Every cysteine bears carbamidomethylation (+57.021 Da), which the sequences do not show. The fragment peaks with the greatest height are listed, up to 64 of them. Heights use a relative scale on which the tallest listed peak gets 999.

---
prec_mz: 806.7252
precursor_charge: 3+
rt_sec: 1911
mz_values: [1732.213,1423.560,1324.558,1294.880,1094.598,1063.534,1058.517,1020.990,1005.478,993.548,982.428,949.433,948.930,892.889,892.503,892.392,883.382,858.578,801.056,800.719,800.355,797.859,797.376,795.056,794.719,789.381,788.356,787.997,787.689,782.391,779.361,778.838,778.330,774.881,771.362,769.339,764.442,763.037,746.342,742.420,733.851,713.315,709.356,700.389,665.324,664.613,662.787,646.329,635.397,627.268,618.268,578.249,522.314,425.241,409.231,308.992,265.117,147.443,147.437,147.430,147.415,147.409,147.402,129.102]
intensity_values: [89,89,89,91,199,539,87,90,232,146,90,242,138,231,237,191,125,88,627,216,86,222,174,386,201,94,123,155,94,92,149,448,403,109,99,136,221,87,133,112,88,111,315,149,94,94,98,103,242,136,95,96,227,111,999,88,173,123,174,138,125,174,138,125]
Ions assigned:
409.231  y3 +PHR
522.314  y4 +I
635.397  y5 +I
764.442  y6 +E
892.503  y7 +Q
993.548  y8 +T
1094.598  y9 +T
1063.534  y18²⁺
709.356  y18³⁺
627.268  b10²⁺
1324.558  b11 +A
662.787  b11²⁺
713.315  b12²⁺ +T
892.392  b15²⁺ +TQE
948.930  b16²⁺ +I
1005.478  b17²⁺ +I
774.881  y14-NH3²⁺
618.268  b10-H2O²⁺
883.382  b15-H2O²⁺
265.117  a2
800.719  parent-H2O³⁺
801.056  parent-NH3³⁺
892.889  b15²⁺+i
949.433  b16²⁺+i
Matches:
  EYPCRFQNASATTQEIIPHR	0.90
Modifications: only the fixed ones
Monoisotopic mass: 2417.1546 Da
Error: -0.4 ppm
Intensity explained: 51%
Cleavages seen: 9 of 19
Residues whose order the peaks leave open: E1-Y2, P3-S10, P18-R20

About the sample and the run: MS2 fragmentation method: HCD. Origin: chemical peptide synthesis.